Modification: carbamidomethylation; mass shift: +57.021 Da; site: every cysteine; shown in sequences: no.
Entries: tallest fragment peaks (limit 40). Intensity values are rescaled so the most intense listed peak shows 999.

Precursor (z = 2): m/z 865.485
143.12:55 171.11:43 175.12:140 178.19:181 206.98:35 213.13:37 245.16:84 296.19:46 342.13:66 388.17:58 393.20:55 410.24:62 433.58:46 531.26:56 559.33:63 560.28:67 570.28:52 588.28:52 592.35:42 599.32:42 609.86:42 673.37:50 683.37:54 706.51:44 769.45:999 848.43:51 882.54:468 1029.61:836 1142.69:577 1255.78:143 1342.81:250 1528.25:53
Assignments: 143.12 is a2 | 171.11 is b2 | 175.12 is y1 | 388.17 is b4 | 560.28 is a6 | 570.28 is b6-H2O | 588.28 is b6 | 769.45 is y7 | 848.43 is b8 | 882.54 is y8 | 1029.61 is y9 | 1142.69 is y10 | 1255.78 is y11 | 1342.81 is y12
Match: GLGCSLLFIPLGLVDR
P(correct): 0.99
Modifications: only the fixed ones; Formula: C79H132N20O21S; Calculated monoisotopic mass: 1728.9597 Da; Explained intensity: 78%; Cleavages seen: 8 of 15; Source protein: Dol-P-Man:Man(7)GlcNAc(2)-PP-Dol alpha-1,6-mannosyltransferase (ALG12, Q9BV10); Residues: 271-286; Organism: Homo sapiens; Measured neutral mass: 1728.955 Da

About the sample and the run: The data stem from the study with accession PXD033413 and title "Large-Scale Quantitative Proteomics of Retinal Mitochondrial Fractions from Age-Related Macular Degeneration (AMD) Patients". In terms of species, the sample is from Homo sapiens. Recorded for this sample: material: retinal pigment epithelium, organelle-enriched fraction; clinical group: no AMD (Minnesota Grading System stage 1). The proteins were cleaved with trypsin. Acquisition was done on Orbitrap Fusion Lumos.